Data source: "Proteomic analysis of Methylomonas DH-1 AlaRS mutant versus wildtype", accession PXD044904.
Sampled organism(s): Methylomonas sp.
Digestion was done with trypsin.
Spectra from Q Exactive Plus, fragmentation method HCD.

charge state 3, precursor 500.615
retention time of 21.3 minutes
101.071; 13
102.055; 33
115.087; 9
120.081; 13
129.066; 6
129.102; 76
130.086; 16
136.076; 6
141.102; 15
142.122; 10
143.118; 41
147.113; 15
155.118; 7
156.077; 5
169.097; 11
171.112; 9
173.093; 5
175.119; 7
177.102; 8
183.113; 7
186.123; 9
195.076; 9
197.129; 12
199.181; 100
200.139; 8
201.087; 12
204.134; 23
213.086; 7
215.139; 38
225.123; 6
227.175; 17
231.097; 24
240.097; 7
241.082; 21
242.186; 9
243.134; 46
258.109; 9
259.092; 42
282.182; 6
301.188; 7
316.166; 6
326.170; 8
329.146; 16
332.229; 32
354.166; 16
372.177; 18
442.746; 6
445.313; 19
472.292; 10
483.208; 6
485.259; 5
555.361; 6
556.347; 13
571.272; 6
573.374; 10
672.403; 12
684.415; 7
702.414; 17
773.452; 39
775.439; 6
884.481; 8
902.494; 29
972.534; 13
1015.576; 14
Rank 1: IIEELEAEQLK(cam)K, moderate
Measured neutral mass: 1498.823 Da
Annotated peaks: {"199.181": "a2", "129.102": "y1-H2O", "773.452": "y6", "102.055": "imm(E)", "332.229": "y2", "902.494": "y7", "445.313": "y3", "372.177": "internal IEE", "227.175": "b2", "702.414": "y5", "130.086": "y1-NH3", "329.146": "internal AEQ", "354.166": "internal IEE-H2O", "147.113": "y1", "1015.576": "y8", "101.071": "imm(Q)", "556.347": "y4-NH3", "573.374": "y4", "884.481": "y7-H2O", "442.746": "y7-H2O 2+", "555.361": "y4-H2O", "485.259": "b4"}